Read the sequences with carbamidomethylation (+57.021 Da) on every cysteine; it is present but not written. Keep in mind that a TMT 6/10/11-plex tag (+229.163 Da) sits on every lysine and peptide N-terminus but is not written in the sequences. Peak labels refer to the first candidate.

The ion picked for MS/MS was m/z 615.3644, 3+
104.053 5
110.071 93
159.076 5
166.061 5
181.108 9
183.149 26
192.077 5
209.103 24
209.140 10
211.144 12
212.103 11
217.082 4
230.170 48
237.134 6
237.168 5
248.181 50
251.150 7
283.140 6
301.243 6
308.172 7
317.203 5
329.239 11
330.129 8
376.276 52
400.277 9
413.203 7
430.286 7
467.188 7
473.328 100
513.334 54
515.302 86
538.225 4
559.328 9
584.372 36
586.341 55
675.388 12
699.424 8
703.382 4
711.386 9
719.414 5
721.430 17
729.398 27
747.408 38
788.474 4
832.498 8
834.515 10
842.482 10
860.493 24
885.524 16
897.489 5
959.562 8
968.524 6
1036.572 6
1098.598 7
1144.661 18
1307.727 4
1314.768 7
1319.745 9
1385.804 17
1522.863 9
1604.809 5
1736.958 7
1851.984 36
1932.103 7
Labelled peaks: {"y1": 376.276, "y2": 473.328, "y2++": 237.168, "y4": 675.388, "y5": 788.474, "y6": 885.524, "b1": 317.203, "b2": 430.286, "b3": 559.328, "b5": 747.408, "b6": 860.493, "b7": 959.562, "b5-H2O": 729.398, "b6-H2O": 842.482, "a5": 719.414, "a6": 832.498, "internal PLSD": 413.203, "tag ion": 230.170}
Top candidate: SLETSLVPLSDPK
Estimated confidence: near certain
Modifications: only the fixed ones; Molecular formula: C77[13C]8H144N16[15N]2O26; Theoretical neutral mass: 1843.0708 Da; Matched intensity: 34%; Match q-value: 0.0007; Protein: Galactokinase (GALK1, P51570); Measured neutral mass: 1843.071 Da

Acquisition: The origin of the sample is Homo sapiens. Recorded for this sample: material: esophageal biopsy; multiplexed: Barrett's esophagus, paired adjacent normal and non-Barrett's control biopsies. Protease for the digest: trypsin. Mass spectrometer used: Q Exactive HF-X. These are deconvoluted peaks, so an ion of higher charge, the precursor included, can appear at its 1+ m/z.